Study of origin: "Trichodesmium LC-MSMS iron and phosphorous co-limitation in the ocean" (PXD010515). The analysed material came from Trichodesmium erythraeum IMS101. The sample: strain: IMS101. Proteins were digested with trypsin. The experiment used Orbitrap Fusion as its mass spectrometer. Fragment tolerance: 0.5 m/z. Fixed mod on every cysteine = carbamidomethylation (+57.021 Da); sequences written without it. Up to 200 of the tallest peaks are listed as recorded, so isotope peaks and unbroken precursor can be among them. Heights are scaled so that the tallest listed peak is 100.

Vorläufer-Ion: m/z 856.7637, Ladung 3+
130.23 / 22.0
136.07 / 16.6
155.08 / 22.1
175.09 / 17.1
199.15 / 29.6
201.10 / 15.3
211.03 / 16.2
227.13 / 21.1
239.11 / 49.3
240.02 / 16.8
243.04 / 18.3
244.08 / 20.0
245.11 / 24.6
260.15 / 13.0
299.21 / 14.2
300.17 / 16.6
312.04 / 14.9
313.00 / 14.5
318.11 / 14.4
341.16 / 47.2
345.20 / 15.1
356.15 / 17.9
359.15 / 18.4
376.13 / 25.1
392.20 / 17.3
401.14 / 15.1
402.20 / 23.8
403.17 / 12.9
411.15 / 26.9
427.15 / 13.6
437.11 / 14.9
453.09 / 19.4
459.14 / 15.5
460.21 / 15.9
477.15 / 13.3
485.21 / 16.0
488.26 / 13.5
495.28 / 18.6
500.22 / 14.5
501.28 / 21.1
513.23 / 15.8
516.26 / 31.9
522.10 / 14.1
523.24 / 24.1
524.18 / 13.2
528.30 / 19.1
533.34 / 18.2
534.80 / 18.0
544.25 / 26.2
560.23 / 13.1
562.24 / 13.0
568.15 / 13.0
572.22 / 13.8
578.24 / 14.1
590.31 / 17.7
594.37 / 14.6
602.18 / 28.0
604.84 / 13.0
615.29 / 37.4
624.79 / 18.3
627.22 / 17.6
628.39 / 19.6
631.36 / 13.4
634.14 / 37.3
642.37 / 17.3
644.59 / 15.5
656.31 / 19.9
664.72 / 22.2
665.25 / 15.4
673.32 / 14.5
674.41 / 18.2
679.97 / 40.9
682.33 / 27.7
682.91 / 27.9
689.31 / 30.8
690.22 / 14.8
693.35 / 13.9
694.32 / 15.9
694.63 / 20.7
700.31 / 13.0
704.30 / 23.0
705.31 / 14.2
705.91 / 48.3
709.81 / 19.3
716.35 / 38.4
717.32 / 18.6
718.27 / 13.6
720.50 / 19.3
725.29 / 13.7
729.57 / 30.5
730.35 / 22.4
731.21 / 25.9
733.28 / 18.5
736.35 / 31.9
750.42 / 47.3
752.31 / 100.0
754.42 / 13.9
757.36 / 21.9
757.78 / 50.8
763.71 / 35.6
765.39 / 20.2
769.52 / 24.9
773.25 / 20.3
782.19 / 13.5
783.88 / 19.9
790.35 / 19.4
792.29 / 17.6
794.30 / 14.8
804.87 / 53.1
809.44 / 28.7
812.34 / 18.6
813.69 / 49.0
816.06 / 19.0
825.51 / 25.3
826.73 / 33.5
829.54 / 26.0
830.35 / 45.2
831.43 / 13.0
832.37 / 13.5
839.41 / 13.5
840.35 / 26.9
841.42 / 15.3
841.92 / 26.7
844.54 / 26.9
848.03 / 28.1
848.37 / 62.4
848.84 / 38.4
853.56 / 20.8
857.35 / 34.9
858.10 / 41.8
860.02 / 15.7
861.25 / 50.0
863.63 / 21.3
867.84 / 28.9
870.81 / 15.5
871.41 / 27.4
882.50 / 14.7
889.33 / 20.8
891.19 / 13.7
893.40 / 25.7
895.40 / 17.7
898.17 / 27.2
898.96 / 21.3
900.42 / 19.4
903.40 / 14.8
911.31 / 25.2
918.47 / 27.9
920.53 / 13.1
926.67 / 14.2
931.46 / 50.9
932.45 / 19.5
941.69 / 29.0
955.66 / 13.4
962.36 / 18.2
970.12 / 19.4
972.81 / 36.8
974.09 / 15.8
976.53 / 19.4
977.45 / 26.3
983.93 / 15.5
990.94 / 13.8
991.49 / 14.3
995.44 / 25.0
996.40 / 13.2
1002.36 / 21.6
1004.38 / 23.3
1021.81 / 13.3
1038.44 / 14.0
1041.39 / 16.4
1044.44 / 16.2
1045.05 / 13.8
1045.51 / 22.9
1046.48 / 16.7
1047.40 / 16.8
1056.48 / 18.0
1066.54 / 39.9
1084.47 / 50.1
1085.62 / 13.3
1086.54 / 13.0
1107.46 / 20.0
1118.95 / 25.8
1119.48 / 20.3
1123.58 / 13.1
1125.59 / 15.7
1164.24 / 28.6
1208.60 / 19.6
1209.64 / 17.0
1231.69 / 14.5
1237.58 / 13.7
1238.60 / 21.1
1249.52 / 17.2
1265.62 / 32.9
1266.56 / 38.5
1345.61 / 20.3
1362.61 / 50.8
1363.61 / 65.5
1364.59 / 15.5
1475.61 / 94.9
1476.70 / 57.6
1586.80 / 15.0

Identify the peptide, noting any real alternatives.
TVIGM(ox)PYDTLVPGYNTNTVNNLR
Probability correct: 0.99

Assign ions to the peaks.
- 931.46: y8
- 1362.61: y12
- 1084.47: b20²⁺
- 830.35: y7
- 716.35: y6
- 615.29: y5 or b6
- 1265.62: y11
- 516.26: y4
- 977.45: y17²⁺ or b18²⁺
- 893.40: b8
- 402.20: y3
- 1045.51: y9
- 1107.46: b10
- 1208.60: y10
- 932.45: y8+i
- 717.32: y6+i
- 812.34: y7-H2O
- 175.09: y1
- 1209.64: y10+i
- 1046.48: y9+i
- 136.07: Y immonium
- 201.10: b2
- 500.22: b5-H2O
- 831.43: y7+i